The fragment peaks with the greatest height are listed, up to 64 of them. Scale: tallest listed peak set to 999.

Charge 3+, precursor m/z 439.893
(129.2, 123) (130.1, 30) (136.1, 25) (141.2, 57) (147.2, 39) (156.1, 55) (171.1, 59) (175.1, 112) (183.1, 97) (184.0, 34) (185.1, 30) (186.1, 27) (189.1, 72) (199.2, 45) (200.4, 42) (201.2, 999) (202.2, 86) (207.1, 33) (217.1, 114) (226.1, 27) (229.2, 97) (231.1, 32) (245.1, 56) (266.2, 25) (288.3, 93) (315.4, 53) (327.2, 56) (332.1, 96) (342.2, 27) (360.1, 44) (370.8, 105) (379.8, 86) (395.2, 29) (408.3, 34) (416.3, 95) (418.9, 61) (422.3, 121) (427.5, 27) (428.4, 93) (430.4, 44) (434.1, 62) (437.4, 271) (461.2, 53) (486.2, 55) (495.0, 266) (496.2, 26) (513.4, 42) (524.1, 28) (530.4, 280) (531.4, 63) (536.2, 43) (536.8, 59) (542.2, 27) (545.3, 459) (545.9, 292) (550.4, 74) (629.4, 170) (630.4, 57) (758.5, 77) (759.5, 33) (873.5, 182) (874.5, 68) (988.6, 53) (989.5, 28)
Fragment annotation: y1 (175.1), y2 (288.3), y3 (416.3), y4 (530.4), y5 (629.4), y5^2+ (315.4), y6 (758.5), y6^2+ (379.8), y7 (873.5), y7^2+ (437.4), y8 (988.6), y8^2+ (495.0), y9^2+ (545.3), b2 (229.2), y4-NH3 (513.4), y6-H2O^2+ (370.8), y7-H2O^2+ (428.4), b5-H2O (542.2), a2 (201.2), y4 iso1 (531.4), y5 iso1 (630.4), y6 iso1 (759.5), y7 iso1 (874.5), y8 iso1 (989.5)
Assignment: DLTDDEVNKIR
Posterior probability: 0.99
Modifications: none; Formula: C54H92N16O22; Species: Ruminiclostridium cellulolyticum; Observed mass: 1316.657 Da; Order taken from the database: D1-L2

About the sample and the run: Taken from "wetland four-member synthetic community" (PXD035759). Conditions of this sample: organism: Ruminiclostridium cellulolyticum + Desulfovibrio vulgaris + Methanospirillum hungatei + Methanosaeta concilii; strain: H10 + Hildenborough + JF-1 + GP6; material: cells (quad-culture cell pellet); medium: modified VM medium with 10 g/L cellulose. enzyme=trypsin. Setup: LTQ Orbitrap Elite, HCD. Fragment m/z values are accurate only to about 0.5.